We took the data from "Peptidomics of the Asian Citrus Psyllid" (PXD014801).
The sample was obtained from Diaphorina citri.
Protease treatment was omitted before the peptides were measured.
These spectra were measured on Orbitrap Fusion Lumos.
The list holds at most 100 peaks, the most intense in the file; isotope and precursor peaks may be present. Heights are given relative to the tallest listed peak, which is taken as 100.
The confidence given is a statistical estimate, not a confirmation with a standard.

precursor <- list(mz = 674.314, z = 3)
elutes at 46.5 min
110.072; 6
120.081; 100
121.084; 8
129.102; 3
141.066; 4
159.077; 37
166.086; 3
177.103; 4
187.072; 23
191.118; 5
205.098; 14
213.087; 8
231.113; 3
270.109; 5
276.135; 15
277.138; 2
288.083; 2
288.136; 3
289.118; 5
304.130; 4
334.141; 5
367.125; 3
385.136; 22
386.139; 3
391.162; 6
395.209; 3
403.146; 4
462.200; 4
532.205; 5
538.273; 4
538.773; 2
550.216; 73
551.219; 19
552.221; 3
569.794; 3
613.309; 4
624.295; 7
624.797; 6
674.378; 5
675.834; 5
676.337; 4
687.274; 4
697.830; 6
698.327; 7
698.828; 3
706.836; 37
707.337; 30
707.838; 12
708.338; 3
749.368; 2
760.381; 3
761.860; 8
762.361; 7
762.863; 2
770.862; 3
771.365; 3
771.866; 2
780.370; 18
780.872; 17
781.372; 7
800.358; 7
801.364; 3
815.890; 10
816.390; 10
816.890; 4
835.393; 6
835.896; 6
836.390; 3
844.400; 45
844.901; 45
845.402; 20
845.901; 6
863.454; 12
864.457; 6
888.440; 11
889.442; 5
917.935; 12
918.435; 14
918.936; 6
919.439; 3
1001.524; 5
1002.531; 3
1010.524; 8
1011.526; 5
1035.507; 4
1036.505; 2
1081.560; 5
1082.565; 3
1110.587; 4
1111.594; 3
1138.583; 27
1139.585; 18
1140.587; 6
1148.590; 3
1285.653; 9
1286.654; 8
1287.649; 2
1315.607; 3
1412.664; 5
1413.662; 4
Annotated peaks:
y1: 166.09
y5: 550.22
y6: 687.27
y7: 800.36
y11: 1315.61
y12: 1412.66
y12++: 706.84
y13++: 780.37
y14++: 815.89
y15++: 844.40
y16++: 917.94
b2: 187.07
b3: 334.14
b4: 391.16
b5: 462.20
y5-H2O: 532.21
y12-H2O++: 697.83
y12-NH3++: 698.33
y13-H2O++: 771.37
y15-H2O++: 835.39
a2: 159.08
int FG-CO: 177.10
int FG: 205.10
int PD: 213.09
int PDG: 270.11
int AFG: 276.14
int DGD: 288.08
int PDGD: 385.14
int PPRFD: 613.31
immonium H: 110.07
immonium F: 120.08
immonium F M+1: 121.08
int AFG M+1: 277.14
int PDGD M+1: 386.14
y5 M+1: 551.22
y5 M+2: 552.22
y12-NH3++ M+1: 698.83
y12++ M+1: 707.34
y12++ M+2: 707.84
y12++ M+3: 708.34
y13-H2O++ M+1: 771.87
y13++ M+1: 780.87
y13++ M+2: 781.37
y7 M+1: 801.36
y14++ M+1: 816.39
y14++ M+2: 816.89
y15-H2O++ M+1: 835.90
y15++ M+1: 844.90
y15++ M+2: 845.40
y15++ M+3: 845.90
y16++ M+1: 918.44
y16++ M+2: 918.94
y16++ M+3: 919.44
y12 M+1: 1413.66
Matches:
1. DAFGAFPPRFDLHPDGDF	almost certain
Modified residues: none; Theoretical neutral mass: 2019.9115 Da; Intensity explained: 74%; Bonds covered: 10 of 17; From protein: Myosin heavy chain, muscle-like (LOC103512418, A0A3Q0IZQ4); Residues: 1211-1228; Measured neutral mass: 2019.920 Da; Residues whose order the peaks leave open: D1-A2, P8-D11, P14-D17